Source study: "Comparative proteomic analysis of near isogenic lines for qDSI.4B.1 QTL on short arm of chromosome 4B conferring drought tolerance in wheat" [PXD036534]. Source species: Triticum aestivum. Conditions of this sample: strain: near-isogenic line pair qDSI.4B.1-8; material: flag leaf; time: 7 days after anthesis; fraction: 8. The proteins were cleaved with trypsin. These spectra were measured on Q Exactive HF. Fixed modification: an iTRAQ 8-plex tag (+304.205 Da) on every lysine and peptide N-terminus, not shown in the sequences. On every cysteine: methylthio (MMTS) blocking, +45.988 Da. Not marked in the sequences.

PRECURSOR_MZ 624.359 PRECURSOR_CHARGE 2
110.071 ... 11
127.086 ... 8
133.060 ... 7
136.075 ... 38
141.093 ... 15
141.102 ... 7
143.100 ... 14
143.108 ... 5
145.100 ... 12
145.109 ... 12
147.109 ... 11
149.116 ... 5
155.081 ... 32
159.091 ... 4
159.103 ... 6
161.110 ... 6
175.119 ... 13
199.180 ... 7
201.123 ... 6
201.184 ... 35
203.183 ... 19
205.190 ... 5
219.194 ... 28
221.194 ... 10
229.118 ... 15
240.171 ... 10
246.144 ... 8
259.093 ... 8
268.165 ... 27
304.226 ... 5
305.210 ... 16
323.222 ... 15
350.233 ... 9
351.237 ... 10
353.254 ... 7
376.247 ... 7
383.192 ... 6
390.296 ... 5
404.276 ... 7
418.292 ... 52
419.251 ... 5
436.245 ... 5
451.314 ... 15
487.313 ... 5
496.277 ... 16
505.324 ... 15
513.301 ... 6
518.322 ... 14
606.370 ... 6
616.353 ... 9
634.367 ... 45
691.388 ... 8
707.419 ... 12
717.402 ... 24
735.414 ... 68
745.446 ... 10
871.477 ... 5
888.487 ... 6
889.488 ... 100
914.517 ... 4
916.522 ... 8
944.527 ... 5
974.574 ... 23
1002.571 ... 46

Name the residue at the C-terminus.
N, that is, asparagine.

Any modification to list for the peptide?
No, none to report.

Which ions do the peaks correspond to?
y(1) +N 133.060
y(2) +I 246.144
y(5) +PGL 513.301
b(1) +L 418.292
b(2) +S 505.324
b(3) +E 634.367
b(4) +T 735.414
b(6) +PG 889.488
b(7) +L 1002.571
y(2)-NH3 229.118
y(5)-NH3 496.277
b(2)-H2O 487.313
b(3)-H2O 616.353
b(4)-H2O 717.402
b(6)-H2O 871.477
a(1) 390.296
a(3) 606.370
a(4) 707.419
a(7) 974.574
internal-PG-CO 127.086
internal-PG 155.081
internal-PGL 268.165
cleaved tag 305.210

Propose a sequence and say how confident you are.
LSETPGLIN
Confidence: almost certain, 99%
Not ruled out: none found